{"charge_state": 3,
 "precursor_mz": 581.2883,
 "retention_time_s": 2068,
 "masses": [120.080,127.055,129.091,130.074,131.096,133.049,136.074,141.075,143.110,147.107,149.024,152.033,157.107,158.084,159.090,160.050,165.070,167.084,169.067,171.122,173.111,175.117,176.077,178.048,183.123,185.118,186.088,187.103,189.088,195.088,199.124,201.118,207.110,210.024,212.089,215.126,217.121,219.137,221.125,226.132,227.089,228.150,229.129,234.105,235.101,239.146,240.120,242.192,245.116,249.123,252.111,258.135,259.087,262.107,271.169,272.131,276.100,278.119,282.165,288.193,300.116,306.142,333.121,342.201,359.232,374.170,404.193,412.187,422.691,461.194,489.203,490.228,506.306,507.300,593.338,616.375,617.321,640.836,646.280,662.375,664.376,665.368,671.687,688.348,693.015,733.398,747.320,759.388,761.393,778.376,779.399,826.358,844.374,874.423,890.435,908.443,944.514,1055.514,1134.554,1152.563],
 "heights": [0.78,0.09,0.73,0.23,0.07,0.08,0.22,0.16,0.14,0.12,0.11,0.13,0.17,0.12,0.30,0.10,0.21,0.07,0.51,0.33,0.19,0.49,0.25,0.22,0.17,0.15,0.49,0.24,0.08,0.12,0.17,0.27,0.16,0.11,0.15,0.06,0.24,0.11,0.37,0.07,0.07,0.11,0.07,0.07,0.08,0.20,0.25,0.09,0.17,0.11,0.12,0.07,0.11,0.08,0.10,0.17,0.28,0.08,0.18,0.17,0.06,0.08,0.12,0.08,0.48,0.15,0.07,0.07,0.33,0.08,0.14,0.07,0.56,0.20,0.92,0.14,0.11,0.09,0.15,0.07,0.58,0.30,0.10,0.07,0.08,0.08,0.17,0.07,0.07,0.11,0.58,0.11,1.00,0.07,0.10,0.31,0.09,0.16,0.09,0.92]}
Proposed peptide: GQM(+15.99)QKPFEDASFALR picked at isotope +1 [fairly high, 90%]
Mods: oxidation on M3 | Formula: C76H117N21O24S | Intensity explained: 33%
Explained peaks:
- y10, 1152.563
- y5, 593.338
- immonium F, 120.080
- y7, 779.399
- y6, 664.376
- y4, 506.306
- b2, 186.088
- y1, 175.117
- y8, 908.443
- y1-H2O, 157.107
- y9, 1055.514
- internal PFE, 374.170
- b3, 333.121
- y13(2+), 778.376
- y8-H2O, 890.435
- y10-H2O, 1134.554
- y11(2+), 640.836
- internal ASF, 306.142
- internal M(+15.99)QK, 404.193
- y7-H2O, 761.393

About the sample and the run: Source organism: Mus musculus. Conditions of this sample: extract: anti-Kv1.2 immunoprecipitate (CHAPS-solubilised). Protease: trypsin. The experiment used Q Exactive as its mass spectrometer.